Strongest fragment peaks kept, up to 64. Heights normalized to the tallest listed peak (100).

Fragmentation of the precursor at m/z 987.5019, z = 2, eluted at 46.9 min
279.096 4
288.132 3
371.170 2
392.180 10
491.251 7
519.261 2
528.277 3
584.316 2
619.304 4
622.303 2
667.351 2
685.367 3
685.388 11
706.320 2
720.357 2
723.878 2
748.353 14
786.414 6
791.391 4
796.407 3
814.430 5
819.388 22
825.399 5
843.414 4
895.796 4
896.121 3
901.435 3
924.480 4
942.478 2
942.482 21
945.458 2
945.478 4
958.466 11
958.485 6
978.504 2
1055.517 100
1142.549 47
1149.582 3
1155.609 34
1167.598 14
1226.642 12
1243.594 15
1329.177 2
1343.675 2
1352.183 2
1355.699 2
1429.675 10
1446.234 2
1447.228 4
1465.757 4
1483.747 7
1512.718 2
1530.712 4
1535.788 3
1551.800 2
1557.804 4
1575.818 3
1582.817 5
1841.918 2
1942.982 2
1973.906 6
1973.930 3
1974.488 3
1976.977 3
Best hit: N[+0.9840]YIVQEAPIMEPELQAK [fairly high]
Formula: C88H140N20O29S | Bonds covered: 9 of 16 | Measured neutral mass: 1972.989 Da
Peak identities:
279.096 4 b2
288.132 3 none
371.170 2 none
392.180 10 b3
491.251 7 b4
519.261 2 none
528.277 3 none
584.316 2 none
619.304 4 b5
622.303 2 none
667.351 2 none
685.367 3 none
685.388 11 y6
706.320 2 none
720.357 2 a6
723.878 2 none
748.353 14 b6
786.414 6 none
791.391 4 a7
796.407 3 none
814.430 5 y7
819.388 22 b7
825.399 5 none
843.414 4 none
895.796 4 none
896.121 3 none
901.435 3 none
924.480 4 none
942.478 2 none
942.482 21 none
945.458 2 none
945.478 4 y8
958.466 11 none
958.485 6 none
978.504 2 precursor-H2O 2+
1055.517 100 none
1142.549 47 b10-H2O
1149.582 3 none
1155.609 34 y10
1167.598 14 none
1226.642 12 y11
1243.594 15 none
1329.177 2 none
1343.675 2 none
1352.183 2 none
1355.699 2 y12
1429.675 10 none
1446.234 2 none
1447.228 4 none
1465.757 4 none
1483.747 7 y13
1512.718 2 none
1530.712 4 none
1535.788 3 none
1551.800 2 none
1557.804 4 none
1575.818 3 none
1582.817 5 y14
1841.918 2 y16-NH3
1942.982 2 none
1973.906 6 none
1973.930 3 none
1974.488 3 none
1976.977 3 none

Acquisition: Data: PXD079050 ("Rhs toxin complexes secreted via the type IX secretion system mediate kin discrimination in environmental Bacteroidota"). Biological source: Chryseobacterium nematophagum. Proteolytic enzyme: trypsin. Instrument for these spectra: timsTOF HT.